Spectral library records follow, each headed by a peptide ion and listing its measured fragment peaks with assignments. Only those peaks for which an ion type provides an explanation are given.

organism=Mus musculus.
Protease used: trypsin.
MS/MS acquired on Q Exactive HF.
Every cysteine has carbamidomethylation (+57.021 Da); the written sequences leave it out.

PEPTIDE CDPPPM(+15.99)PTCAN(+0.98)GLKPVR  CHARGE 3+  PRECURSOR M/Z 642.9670
<peak mz="133.043" i="125"/> a1
<peak mz="167.117" i="69"/> internal-PP-CO
<peak mz="175.118" i="93"/> y1
<peak mz="195.113" i="102"/> internal-PP
<peak mz="248.069" i="84"/> a2
<peak mz="258.053" i="53"/> b2-H2O
<peak mz="276.065" i="452"/> b2
<peak mz="335.223" i="328"/> y6²⁺
<peak mz="342.145" i="51"/> internal-PPM(+15.99)
<peak mz="371.240" i="357"/> y3
<peak mz="373.118" i="211"/> b3
<peak mz="392.736" i="221"/> y7²⁺
<peak mz="428.254" i="55"/> y8²⁺
<peak mz="439.202" i="199"/> internal-PPPM(+15.99)
<peak mz="470.170" i="101"/> b4
<peak mz="499.335" i="134"/> y4
<peak mz="508.266" i="55"/> y9²⁺
<peak mz="518.930" i="921"/> y14³⁺
<peak mz="551.281" i="1000"/> y15³⁺
<peak mz="598.313" i="80"/> y11-H2O²⁺
<peak mz="607.321" i="471"/> y11²⁺
<peak mz="669.440" i="372"/> y6
<peak mz="697.366" i="258"/> y13-CH4SO²⁺
<peak mz="729.364" i="402"/> y13²⁺
<peak mz="745.891" i="742"/> y14-CH4SO²⁺
<peak mz="768.880" i="51"/> y14-H2O²⁺
<peak mz="777.892" i="648"/> y14²⁺
<peak mz="784.466" i="312"/> y7
<peak mz="794.419" i="275"/> y15-CH4SO²⁺
<peak mz="826.418" i="345"/> y15²⁺
<peak mz="855.503" i="153"/> y8
<peak mz="1015.528" i="108"/> y9
<peak mz="1213.635" i="345"/> y11
P(correct): 98%

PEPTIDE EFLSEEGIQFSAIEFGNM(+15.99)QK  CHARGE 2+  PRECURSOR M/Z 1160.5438
<peak mz="249.123" i="401"/> a2
<peak mz="277.118" i="695"/> b2
<peak mz="346.124" i="309"/> internal-SEE
<peak mz="372.192" i="259"/> b3-H2O
<peak mz="390.201" i="217"/> b3
<peak mz="403.146" i="271"/> internal-SEEG
<peak mz="422.206" i="218"/> y3
<peak mz="459.221" i="315"/> b4-H2O
<peak mz="529.274" i="370"/> y5-CH4SO
<peak mz="588.267" i="236"/> b5-H2O
<peak mz="593.271" i="799"/> y5
<peak mz="676.340" i="479"/> y6-CH4SO
<peak mz="740.340" i="998"/> y6
<peak mz="774.331" i="408"/> b7-H2O
<peak mz="792.346" i="289"/> b7
<peak mz="805.384" i="415"/> y7-CH4SO
<peak mz="851.374" i="221"/> y7-H2O
<peak mz="869.383" i="1000"/> y7
<peak mz="887.418" i="221"/> b8-H2O
<peak mz="918.469" i="283"/> y8-CH4SO
<peak mz="989.509" i="269"/> y9-CH4SO
<peak mz="1053.506" i="427"/> y9
<peak mz="1076.536" i="552"/> y10-CH4SO
<peak mz="1140.533" i="858"/> y10
<peak mz="1223.608" i="472"/> y11-CH4SO
<peak mz="1287.604" i="841"/> y11
<peak mz="1351.668" i="405"/> y12-CH4SO
<peak mz="1398.640" i="508"/> y12-NH3
<peak mz="1415.666" i="709"/> y12
<peak mz="1521.778" i="323"/> y14-CH4SO
<peak mz="1585.770" i="450"/> y14
<peak mz="1714.823" i="218"/> y15
P(correct): 99%

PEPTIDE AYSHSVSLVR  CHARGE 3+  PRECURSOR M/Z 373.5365
<peak mz="86.097" i="852"/> L/I immonium
<peak mz="110.071" i="493"/> H immonium
<peak mz="136.076" i="1000"/> Y immonium
<peak mz="175.118" i="485"/> y1
<peak mz="207.111" i="596"/> a2
<peak mz="274.185" i="157"/> y2
<peak mz="387.271" i="112"/> y3
<peak mz="390.229" i="269"/> y7-H2O²⁺
<peak mz="399.235" i="332"/> y7²⁺
<peak mz="433.747" i="165"/> y8-H2O²⁺
<peak mz="442.752" i="262"/> y8²⁺
<peak mz="474.304" i="422"/> y4
<peak mz="524.281" i="92"/> y9²⁺
<peak mz="573.375" i="238"/> y5
<peak mz="660.403" i="862"/> y6
P(correct): 99%

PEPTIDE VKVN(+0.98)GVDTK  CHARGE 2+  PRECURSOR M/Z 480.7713
<peak mz="72.081" i="129"/> V immonium
<peak mz="74.061" i="57"/> T immonium
<peak mz="88.040" i="85"/> D immonium
<peak mz="129.101" i="1000"/> y1-H2O
<peak mz="130.084" i="119"/> y1-NH3
<peak mz="147.113" i="136"/> y1
<peak mz="228.170" i="134"/> b2
<peak mz="248.161" i="190"/> y2
<peak mz="327.241" i="37"/> b3
<peak mz="431.238" i="65"/> y8²⁺
<peak mz="519.278" i="70"/> y5
<peak mz="634.304" i="138"/> y6
<peak mz="713.383" i="47"/> b7
<peak mz="733.372" i="227"/> y7
P(correct): 98%

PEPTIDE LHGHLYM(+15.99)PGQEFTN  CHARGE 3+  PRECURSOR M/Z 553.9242
<peak mz="120.081" i="578"/> F immonium
<peak mz="133.061" i="1000"/> y1
<peak mz="136.076" i="210"/> Y immonium
<peak mz="155.081" i="38"/> internal-PG
<peak mz="186.088" i="45"/> internal-GQ
<peak mz="216.097" i="82"/> y2-H2O
<peak mz="217.081" i="178"/> y2-NH3
<peak mz="223.155" i="42"/> a2
<peak mz="234.107" i="395"/> y2
<peak mz="251.150" i="190"/> b2
<peak mz="258.109" i="84"/> internal-QE
<peak mz="283.139" i="238"/> internal-PGQ
<peak mz="308.169" i="57"/> b3
<peak mz="361.192" i="49"/> b6²⁺
<peak mz="363.167" i="46"/> y3-H2O
<peak mz="412.182" i="245"/> internal-PGQE
<peak mz="434.710" i="152"/> b7²⁺
<peak mz="445.229" i="99"/> b4
<peak mz="511.746" i="103"/> b9²⁺
<peak mz="530.321" i="52"/> a5
<peak mz="558.312" i="135"/> b5
<peak mz="575.776" i="181"/> b10²⁺
<peak mz="631.789" i="37"/> b11-NH3²⁺
<peak mz="640.302" i="130"/> b11²⁺
<peak mz="693.383" i="35"/> a6
<peak mz="703.368" i="39"/> b6-H2O
<peak mz="721.378" i="148"/> b6
<peak mz="774.336" i="57"/> y7-H2O
<peak mz="804.413" i="140"/> b7-CH4SO
<peak mz="868.410" i="435"/> b7
<peak mz="1022.491" i="64"/> b9
<peak mz="1150.546" i="35"/> b10
<peak mz="1279.583" i="43"/> b11
P(correct): 99%

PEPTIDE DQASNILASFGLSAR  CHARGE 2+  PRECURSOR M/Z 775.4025
<peak mz="120.081" i="242"/> F immonium
<peak mz="244.092" i="775"/> b2
<peak mz="315.129" i="308"/> b3
<peak mz="402.164" i="151"/> b4
<peak mz="503.290" i="163"/> y5
<peak mz="629.289" i="235"/> b6
<peak mz="737.392" i="516"/> y7
<peak mz="808.433" i="847"/> y8
<peak mz="921.514" i="1000"/> y9
<peak mz="1034.586" i="273"/> y10
<peak mz="1148.629" i="293"/> y11
<peak mz="1235.654" i="288"/> y12
<peak mz="1306.723" i="235"/> y13
P(correct): 99%